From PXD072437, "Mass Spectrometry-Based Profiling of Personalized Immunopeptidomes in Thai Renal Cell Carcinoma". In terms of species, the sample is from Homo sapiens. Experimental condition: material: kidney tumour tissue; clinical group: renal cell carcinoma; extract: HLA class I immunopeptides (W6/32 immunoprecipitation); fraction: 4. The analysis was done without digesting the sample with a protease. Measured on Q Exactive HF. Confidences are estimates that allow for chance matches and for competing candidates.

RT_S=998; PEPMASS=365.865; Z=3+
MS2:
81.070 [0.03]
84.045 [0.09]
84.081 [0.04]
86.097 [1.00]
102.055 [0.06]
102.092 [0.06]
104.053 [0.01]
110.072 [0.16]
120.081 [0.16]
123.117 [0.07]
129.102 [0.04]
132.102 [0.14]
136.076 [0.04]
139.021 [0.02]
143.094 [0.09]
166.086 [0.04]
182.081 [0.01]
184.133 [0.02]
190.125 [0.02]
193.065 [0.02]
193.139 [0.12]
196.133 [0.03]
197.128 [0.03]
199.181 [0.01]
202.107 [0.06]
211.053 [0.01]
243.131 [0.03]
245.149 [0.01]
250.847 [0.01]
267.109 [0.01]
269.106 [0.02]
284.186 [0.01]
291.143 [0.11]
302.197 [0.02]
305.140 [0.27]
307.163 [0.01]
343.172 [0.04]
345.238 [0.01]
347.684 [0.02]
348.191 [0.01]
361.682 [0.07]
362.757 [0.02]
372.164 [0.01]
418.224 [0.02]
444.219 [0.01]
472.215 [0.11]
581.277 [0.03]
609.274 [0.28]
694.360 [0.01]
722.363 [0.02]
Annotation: y_1+ +L (132.102), b_3+ +RAD (343.172), b_4+ +E (472.215), b_5+ +H (609.274), b_5++ (305.140), b_6+ +I (722.363), b_6++ (361.682), b_7++ +L (418.224), y_2-H2O+ (243.131), a_4+ (444.219), a_5+ (581.277), a_6+ (694.360), int EH (267.109), E-H2O immonium (84.045), L/I immonium (86.097), E immonium (102.055), H immonium (110.072)
Best candidate: RADEHILEL
Confidence: 99%
Modified residues: none; Calculated mass: 1094.5720 Da; Matched intensity: 66%; Bond coverage: 6 of 8; Protein match: Exocyst complex component 3-like protein 2 (EXOC3L2, Q2M3D2); Protein positions: 189-197; Organism: Homo sapiens; Order taken from the database: R1-D3